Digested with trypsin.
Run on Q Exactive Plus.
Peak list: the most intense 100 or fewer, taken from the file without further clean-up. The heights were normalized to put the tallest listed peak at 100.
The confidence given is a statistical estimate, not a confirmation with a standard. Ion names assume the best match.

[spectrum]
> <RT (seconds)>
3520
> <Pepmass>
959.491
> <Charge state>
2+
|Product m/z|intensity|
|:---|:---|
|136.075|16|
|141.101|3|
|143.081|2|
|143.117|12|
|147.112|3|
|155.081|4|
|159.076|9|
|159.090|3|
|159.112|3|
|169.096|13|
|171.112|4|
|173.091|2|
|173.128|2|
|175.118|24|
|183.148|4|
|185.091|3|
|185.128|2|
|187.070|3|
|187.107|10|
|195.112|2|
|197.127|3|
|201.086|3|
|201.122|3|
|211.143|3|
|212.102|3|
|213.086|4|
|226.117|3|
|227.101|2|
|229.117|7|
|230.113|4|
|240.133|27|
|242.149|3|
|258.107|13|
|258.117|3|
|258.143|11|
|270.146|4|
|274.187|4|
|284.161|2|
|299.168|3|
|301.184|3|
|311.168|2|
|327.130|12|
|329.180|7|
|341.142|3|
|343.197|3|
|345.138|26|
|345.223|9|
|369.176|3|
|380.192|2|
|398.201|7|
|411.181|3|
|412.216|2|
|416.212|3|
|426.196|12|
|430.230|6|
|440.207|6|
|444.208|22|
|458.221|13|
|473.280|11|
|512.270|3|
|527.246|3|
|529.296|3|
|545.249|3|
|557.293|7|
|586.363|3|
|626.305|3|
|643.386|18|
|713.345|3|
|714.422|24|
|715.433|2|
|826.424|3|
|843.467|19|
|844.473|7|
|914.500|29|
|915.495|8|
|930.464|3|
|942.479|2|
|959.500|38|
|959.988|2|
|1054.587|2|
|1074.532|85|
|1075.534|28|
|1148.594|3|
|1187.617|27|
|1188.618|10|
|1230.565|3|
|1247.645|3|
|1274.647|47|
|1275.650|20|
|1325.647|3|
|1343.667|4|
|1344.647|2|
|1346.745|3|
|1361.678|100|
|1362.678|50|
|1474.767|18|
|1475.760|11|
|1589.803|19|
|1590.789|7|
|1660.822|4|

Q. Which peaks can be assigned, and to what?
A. 175.118: y1 +R | 274.187: y2 +V | 345.223: y3 +A | 473.280: y4 +Q | 586.363: y5 +L | 643.386: y6 +G | 714.422: y7 +A | 843.467: y8 +E | 914.500: y9 +A | 1074.532: y10 +C[+57.0215] | 1187.617: y11 +I | 1274.647: y12 +S | 1361.678: y13 +S | 1474.767: y14 +I | 1589.803: y15 +D | 1660.822: y16 +A | 187.107: b2 +VS | 258.143: b3 +A | 329.180: b4 +A | 444.208: b5 +D | 557.293: b6 +I | 1343.667: y13-H2O | 1344.647: y13-NH3 | 169.096: b2-H2O | 240.133: b3-H2O | 311.168: b4-H2O | 426.196: b5-H2O | 626.305: b7-H2O | 713.345: b8-H2O | 826.424: b9-H2O | 159.112: a2 | 301.184: a4 | 416.212: a5 | 529.296: a6 | 143.081: AA internal | 143.117: GL-CO internal | 159.076: SA internal | 171.112: GL internal | 173.091: AE-CO internal | 173.128: IS-CO internal | 187.070: AD internal | 201.086: AE internal | 201.122: IS internal | 212.102: SAA-H2O internal | 229.117: DI internal | 230.113: SAA internal | 242.149: LQ internal | 258.107: AAD internal | 299.168: GLQ internal | 345.138: SAAD internal | 844.473: y8 isotope | 915.495: y9 isotope | 1075.534: y10 isotope | 1188.618: y11 isotope | 1275.650: y12 isotope | 1362.678: y13 isotope | 1475.760: y14 isotope

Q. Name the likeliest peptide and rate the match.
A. VSAADISSIC[+57.0215]AEAGLQAVR (prob. 99%)

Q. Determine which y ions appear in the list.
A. y1, y2, y3, y4, y5, y6, y7, y8, y9, y10, y11, y12, y13, y14, y15 and y16.